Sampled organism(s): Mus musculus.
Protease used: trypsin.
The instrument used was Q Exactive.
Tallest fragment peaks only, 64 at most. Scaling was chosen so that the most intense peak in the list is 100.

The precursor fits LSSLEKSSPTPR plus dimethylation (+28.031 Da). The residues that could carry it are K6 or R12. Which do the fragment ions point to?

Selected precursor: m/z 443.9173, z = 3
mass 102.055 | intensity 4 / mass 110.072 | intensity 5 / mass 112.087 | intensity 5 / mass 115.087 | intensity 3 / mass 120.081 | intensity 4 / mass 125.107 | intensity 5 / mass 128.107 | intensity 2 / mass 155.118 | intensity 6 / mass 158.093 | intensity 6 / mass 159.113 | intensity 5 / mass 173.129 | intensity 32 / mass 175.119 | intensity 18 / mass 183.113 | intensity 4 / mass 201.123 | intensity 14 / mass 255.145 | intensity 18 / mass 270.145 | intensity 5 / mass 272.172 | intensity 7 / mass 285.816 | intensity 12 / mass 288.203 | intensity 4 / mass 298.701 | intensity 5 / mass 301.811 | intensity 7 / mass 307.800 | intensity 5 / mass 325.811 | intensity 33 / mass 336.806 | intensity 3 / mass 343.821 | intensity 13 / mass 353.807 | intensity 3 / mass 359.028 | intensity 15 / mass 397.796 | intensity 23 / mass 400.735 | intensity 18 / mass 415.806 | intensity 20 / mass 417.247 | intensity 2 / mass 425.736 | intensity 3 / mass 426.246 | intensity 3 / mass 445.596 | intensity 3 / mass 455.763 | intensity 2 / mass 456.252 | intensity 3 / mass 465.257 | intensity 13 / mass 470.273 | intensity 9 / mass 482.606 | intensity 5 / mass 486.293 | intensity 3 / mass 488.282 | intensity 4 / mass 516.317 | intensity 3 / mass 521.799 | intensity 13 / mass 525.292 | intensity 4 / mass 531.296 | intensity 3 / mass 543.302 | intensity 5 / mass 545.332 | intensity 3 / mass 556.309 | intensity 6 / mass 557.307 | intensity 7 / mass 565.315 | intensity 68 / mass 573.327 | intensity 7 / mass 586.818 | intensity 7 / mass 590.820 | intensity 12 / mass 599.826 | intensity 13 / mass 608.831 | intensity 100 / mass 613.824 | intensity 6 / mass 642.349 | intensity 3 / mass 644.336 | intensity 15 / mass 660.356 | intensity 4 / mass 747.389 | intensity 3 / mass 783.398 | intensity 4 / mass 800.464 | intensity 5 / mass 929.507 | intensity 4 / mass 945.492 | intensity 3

Modification site K6, peptide LSSLEK(me2)SSPTPR. The signal assigned to y1+ at 175.119, y4+ at 470.273 and y6+ at 644.336 is compatible with K6 and not with R12.

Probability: 90%
Annotation:
* 102.06 = imm. E
* 112.09 = imm. R-NH3
* 158.09 = y1-NH3+
* 173.13 = a2+
* 175.12 = y1+
* 183.11 = b2-H2O+
* 201.12 = b2+
* 255.15 = y2-NH3+
* 270.15 = b3-H2O+
* 272.17 = y2+
* 400.74 = y7++
* 456.25 = y8-H2O++
* 465.26 = y8++
* 470.27 = y4+
* 486.29 = int. SLEK(me2)
* 521.80 = y9++
* 556.31 = y10-H2O++
* 557.31 = y5+
* 565.32 = y10++
* 599.83 = y11-H2O++
* 608.83 = y11++
* 644.34 = y6+
* 800.46 = y7+
* 929.51 = y8+